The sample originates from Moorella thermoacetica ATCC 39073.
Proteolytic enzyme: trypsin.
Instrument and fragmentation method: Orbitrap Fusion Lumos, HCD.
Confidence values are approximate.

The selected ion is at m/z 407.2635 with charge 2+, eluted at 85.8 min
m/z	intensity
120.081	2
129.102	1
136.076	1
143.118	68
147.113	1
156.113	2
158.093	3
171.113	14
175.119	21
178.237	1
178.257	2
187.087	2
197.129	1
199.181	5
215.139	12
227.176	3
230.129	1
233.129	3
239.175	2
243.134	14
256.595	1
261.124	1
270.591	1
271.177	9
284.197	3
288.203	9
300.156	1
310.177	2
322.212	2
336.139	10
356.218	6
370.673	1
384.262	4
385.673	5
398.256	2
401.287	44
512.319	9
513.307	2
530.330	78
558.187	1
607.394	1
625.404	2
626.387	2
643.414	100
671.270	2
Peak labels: a2 = 143.118, y1-NH3 = 158.093, b2 = 171.113, y1 = 175.119, internal-LL-CO = 199.181, internal-LE-CO = 215.139, internal-LL = 227.176, internal-LE = 243.134, y2-NH3 = 271.177, b3 = 284.197, y2 = 288.203, y5(2+) = 322.212, internal-LLE = 356.218, y3-NH3 = 384.262, parent-H2O(2+) = 398.256, y3 = 401.287, y4-H2O = 512.319, y4-NH3 = 513.307, y4 = 530.330, y5-H2O = 625.404, y5-NH3 = 626.387, y5 = 643.414
Leading candidate: GLLELLR (confidence 0.98)
Modifications: none | Theoretical neutral mass: 812.5120 Da | Error: +0.6 ppm | Cleavages seen: 5 of 6